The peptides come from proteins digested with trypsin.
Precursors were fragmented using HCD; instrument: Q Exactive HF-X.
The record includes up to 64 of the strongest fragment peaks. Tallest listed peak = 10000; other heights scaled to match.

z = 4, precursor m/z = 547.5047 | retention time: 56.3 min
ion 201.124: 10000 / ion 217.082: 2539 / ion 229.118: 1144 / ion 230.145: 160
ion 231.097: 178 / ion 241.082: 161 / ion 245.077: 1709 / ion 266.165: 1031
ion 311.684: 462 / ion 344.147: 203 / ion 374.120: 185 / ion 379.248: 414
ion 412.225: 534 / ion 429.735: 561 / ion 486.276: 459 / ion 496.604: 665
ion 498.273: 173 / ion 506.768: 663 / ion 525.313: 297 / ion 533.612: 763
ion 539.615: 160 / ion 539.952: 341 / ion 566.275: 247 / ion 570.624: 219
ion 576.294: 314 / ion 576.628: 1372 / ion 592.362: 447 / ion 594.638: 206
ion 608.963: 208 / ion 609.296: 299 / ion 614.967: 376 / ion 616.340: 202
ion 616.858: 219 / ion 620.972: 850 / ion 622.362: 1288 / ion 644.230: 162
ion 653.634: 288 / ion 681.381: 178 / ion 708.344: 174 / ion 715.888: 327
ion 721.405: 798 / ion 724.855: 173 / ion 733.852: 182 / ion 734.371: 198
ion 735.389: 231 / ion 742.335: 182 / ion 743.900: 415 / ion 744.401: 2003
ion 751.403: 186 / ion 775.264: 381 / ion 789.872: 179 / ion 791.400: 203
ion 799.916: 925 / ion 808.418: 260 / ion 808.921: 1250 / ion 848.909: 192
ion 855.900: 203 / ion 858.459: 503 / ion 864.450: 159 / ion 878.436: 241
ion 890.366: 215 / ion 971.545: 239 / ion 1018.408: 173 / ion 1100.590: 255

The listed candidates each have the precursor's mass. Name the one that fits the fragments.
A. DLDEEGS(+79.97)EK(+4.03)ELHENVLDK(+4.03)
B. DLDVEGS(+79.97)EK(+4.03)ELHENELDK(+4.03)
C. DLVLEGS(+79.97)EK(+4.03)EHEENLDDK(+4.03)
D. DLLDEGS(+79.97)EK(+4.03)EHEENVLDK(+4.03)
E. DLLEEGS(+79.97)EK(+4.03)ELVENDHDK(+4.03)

(A)
Compare the matched b and y ions: 14 for A, 5 for B, 3 for C, 6 for D and 4 for E.

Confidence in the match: confident
Matched peaks: {"201.124": "a2", "217.082": "DE-CO internal", "229.118": "b2", "245.077": "DE internal", "266.165": "y2", "344.147": "b3", "374.120": "DEE internal", "379.248": "y3", "429.735": "y7++", "486.276": "y8++", "592.362": "y5", "616.858": "y10++", "653.634": "y16+++", "681.381": "y11++", "715.888": "y12-H3PO4++", "721.405": "y6", "744.401": "y13-H3PO4++", "808.921": "y14-H3PO4++", "848.909": "y14-H2O++", "855.900": "b15-H3PO4++", "858.459": "y7", "971.545": "y8", "1100.590": "y9"}